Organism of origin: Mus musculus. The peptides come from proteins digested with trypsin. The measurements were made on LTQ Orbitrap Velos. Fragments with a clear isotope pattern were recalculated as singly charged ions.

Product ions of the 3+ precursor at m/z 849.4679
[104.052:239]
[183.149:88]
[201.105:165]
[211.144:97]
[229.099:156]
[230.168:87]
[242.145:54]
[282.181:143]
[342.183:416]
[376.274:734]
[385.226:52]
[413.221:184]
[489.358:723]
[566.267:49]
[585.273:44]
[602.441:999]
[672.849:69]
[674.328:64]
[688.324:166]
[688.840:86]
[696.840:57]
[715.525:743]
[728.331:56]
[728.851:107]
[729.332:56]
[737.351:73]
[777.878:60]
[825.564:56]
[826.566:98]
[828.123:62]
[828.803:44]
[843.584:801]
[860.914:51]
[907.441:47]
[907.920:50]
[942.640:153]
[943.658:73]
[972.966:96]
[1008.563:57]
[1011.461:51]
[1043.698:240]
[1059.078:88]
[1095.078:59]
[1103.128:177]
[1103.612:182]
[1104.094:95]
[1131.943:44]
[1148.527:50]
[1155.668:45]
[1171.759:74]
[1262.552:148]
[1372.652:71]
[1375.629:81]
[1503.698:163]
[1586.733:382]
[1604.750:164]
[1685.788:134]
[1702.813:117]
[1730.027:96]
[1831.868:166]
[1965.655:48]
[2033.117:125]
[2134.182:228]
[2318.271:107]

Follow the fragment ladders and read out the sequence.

Charge 3+ and m/z 849.4679 put the neutral mass of the precursor at 2545.382 Da.

y ladder (C-terminus first), start = water + proton (19.018):
y1 376.274: +357.256 = K(+229.16)
y2 489.358: +113.084 = L/I
y3 602.441: +113.083 = L/I
y4 715.525: +113.084 = L/I
y5 843.584: +128.059 = Q
y6 942.640: +99.056 = V
y7 1043.698: +101.058 = T
y8 1171.759: +128.061 = Q
y 1730.027: +558.268 = a gap, not read here
y 2033.117: +303.090 = a gap (could be C(+71.04) + E, in either order)
y 2134.182: +101.065 = T
End of the y ladder to MH+: 412.21 = a gap, not read here

For the b series, read from the N-terminus and start from a proton (1.007):
b2 229.099: +228.092 = a gap (could be D + L/I, or E + V, or M + P, or N + N, in either order)
b3 342.183: +113.084 = L/I
b4 413.221: +71.038 = A
b 1011.461: +598.240 = a gap, not read here
b 1148.527: +137.066 = H
b 1262.552: +114.025 = N
b 1375.629: +113.077 = L/I
b 1503.698: +128.069 = Q
b 1604.750: +101.052 = T
b 1831.868: +227.118 = a gap (could be L/I + N, or Q + V, in either order)

From b 1011.461, y 1730.027 and the neutral mass: 194.09 = a gap (could be G + H, or P + P, in either order)

Putting the steps together: <228.092>LAT<303.090><194.09>HNLQTVQLLLK[TMT6plex]. This is not a full sequence. Leu and Ile weigh the same, so both are written L.

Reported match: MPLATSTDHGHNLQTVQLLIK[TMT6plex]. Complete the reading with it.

228.092 = MP (calculated 228.093)
303.090 = STD (calculated 303.107)
194.09 = HG (calculated 194.080)
Whole peptide: calculated 2545.389 Da, measured 2545.382.

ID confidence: near certain
Annotated peaks: 104.05 immonium M, 183.15 internal PL-CO, 201.11 a2, 211.14 internal PL, 229.10 b2, 230.17 cleaved tag, 282.18 internal PLA, 342.18 b3, 376.27 y1, 385.23 a4, 413.22 b4, 489.36 y2, 602.44 y3, 688.32 b13²⁺, 715.53 y4, 826.57 y5-NH3, 843.58 y5, 907.44 b17-H2O²⁺, 907.92 b17-NH3²⁺, 942.64 y6, 972.97 b18²⁺, 1008.56 y16-NH3²⁺, 1011.46 b10, 1043.70 y7, 1059.08 y17-NH3²⁺, 1148.53 b11, 1171.76 y8, 1262.55 b12, 1375.63 b13, 1503.70 b14, 1586.73 b15-H2O, 1604.75 b15, 1685.79 b16-H2O, 1730.03 y13, 1831.87 b17, 2033.12 y16, 2134.18 y17, 2318.27 y19